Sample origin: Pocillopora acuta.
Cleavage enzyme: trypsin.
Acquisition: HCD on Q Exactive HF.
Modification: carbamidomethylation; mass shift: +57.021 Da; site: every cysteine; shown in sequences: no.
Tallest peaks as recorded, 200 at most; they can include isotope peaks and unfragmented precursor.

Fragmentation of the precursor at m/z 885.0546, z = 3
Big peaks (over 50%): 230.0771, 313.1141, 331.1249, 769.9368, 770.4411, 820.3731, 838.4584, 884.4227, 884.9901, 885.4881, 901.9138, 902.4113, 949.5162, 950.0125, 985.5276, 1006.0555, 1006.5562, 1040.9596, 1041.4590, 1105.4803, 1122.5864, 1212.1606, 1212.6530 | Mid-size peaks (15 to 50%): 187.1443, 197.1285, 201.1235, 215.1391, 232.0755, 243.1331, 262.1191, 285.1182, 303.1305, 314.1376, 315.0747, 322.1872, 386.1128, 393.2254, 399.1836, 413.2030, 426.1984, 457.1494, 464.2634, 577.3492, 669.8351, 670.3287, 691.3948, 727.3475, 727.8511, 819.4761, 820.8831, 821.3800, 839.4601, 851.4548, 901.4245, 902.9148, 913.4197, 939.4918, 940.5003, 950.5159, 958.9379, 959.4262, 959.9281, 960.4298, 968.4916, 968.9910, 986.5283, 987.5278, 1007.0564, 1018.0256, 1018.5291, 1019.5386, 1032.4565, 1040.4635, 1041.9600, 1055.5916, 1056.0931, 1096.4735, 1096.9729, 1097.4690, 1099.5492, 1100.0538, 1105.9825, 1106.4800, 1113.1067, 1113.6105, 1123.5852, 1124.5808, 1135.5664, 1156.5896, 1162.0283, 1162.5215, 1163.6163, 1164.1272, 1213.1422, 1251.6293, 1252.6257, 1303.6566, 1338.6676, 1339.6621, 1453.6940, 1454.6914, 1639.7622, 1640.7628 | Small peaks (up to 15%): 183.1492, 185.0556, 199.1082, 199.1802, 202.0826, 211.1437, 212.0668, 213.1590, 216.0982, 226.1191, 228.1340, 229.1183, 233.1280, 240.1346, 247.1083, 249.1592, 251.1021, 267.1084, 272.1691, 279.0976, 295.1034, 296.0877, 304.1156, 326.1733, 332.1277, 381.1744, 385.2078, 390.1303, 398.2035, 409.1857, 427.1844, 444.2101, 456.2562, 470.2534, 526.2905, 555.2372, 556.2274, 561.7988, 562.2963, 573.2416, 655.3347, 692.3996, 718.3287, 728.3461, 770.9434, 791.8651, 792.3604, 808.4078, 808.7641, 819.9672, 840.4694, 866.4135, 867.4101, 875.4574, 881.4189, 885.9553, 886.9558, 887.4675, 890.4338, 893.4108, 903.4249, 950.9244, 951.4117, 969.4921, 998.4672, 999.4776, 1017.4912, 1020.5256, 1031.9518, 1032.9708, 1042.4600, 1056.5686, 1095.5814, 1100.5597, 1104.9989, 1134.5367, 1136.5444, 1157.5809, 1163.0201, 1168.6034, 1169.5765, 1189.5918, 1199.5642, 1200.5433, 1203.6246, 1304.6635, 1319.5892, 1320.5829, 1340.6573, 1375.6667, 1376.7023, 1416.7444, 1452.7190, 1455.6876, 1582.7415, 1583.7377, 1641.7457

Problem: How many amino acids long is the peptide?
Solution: 22 residues.

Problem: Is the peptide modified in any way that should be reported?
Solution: Yes. What should be reported: deamidation on N11.

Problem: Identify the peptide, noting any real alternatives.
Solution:
#1 DNTLEYDYGEN[+0.9840]SEHFFNLAAFR	99%

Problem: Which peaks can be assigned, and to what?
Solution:
y2 322.1872
y3 393.2254
y4 464.2634
y5 577.3492
y6 691.3948
y7 838.4584
y8 985.5276
y9 1122.5864
y9++ 561.7988
y10 1251.6293
y11 1338.6676
y11++ 669.8351
y12 1453.6940
y12++ 727.3475
y13 1582.7415
y13++ 791.8651
y14 1639.7622
y14++ 820.3731
y15++ 901.9138
y16++ 959.4262
y17++ 1040.9596
y18++ 1105.4803
y19++ 1162.0283
b2 230.0771
b3 331.1249
b4 444.2101
y17-H2O++ 1031.9518
y18-H2O++ 1096.4735
b2-H2O 212.0668
b3-H2O 313.1141
b4-H2O 426.1984
b4-NH3 427.1844
b5-H2O 555.2372
b5-NH3 556.2274
a2 202.0826
a3 303.1305
int(TL-CO) 187.1443
int(TL-H2O) 197.1285
int(TL) 215.1391
int(NT) 216.0982
int(NL) 228.1340
int(LE) 243.1331
int(YD-CO) 251.1021
int(FN) 262.1191
int(EH) 267.1084
int(YD) 279.0976
int(FFN) 409.1857
b3 isotope 332.1277
y9++ isotope 562.2963
y6 isotope 692.3996
y12++ isotope 727.8511
y12++ 2nd isotope 728.3461
y13++ isotope 792.3604
y7 isotope 839.4601
y7 2nd isotope 840.4694
y15++ isotope 902.4113
y15++ 2nd isotope 902.9148
y16++ isotope 959.9281
y16++ 2nd isotope 960.4298
y8 isotope 986.5283
y8 2nd isotope 987.5278
y17-H2O++ isotope 1032.4565
y17++ isotope 1041.4590
y17++ 2nd isotope 1041.9600
y17++ 3rd isotope 1042.4600
y18-H2O++ isotope 1096.9729
y18-H2O++ 2nd isotope 1097.4690
y18++ isotope 1105.9825
y18++ 2nd isotope 1106.4800
y9 isotope 1123.5852
y9 2nd isotope 1124.5808
y19++ isotope 1162.5215
y19++ 2nd isotope 1163.0201
y10 isotope 1252.6257
y11 isotope 1339.6621
y11 2nd isotope 1340.6573
y12 isotope 1454.6914
y12 2nd isotope 1455.6876
y13 isotope 1583.7377
y14 isotope 1640.7628

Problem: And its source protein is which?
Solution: CUB and zona pellucida-like domain-containing protein 1 (PMEA_00024742, A0AAU9XKK1, Pocillopora meandrina), residues 353 to 374.

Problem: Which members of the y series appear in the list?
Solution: y2, y3, y4, y5, y6, y7, y8, y9, y10, y11, y12, y13, y14, y15, y16, y17, y18 and y19.